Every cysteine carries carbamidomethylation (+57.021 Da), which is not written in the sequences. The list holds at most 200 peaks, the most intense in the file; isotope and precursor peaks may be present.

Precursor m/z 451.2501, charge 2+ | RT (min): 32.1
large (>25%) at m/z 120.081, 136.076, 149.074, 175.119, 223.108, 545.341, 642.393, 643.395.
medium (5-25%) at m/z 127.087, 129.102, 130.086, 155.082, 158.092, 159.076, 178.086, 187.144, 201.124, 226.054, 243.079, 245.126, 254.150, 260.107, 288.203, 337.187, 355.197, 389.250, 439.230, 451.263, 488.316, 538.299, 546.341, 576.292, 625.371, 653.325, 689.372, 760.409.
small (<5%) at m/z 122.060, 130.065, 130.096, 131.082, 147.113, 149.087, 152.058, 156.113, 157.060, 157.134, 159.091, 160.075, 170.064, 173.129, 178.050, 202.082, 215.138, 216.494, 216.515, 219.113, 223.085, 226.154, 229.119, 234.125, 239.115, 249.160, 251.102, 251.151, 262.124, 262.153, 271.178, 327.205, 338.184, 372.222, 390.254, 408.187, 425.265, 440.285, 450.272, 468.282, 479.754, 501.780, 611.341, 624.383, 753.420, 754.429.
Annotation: 175.119 y1 +R, 288.203 y2 +L, 389.250 y3 +T, 488.316 y4 +V, 545.341 y5 +G, 642.393 y6 +P, 260.107 b2 +MQ, 158.092 y1-NH3, 271.178 y2-NH3, 372.222 y3-NH3, 624.383 y6-H2O, 625.371 y6-NH3, 753.420 y7-NH3, 243.079 b2-NH3, 254.150 int PGV, 355.197 int PGVT, 468.282 int PGVTL, 390.254 y3 isotope, 546.341 y5 isotope, 643.395 y6 isotope, 754.429 y7-NH3 isotope
Top candidate: MQPGVTLR - near certain, 99%
Modifications: none
Chemical formula: C38H68N12O11S
Matched intensity: 45%
Cleavages seen: 6 of 7
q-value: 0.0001
Source protein: Aconitate hydratase B (acnB, B4F0Y3)
Position in protein: 540-547
Organism: Proteus mirabilis
Neutral mass: 900.486 Da
Order not shown by the fragments: M1-Q2

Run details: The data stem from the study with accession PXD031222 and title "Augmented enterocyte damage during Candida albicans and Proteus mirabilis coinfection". Organisms in this study: Candida albicans and Proteus mirabilis HI4320. The enzyme used for digestion was trypsin. Mass spectrometer: Q Exactive HF.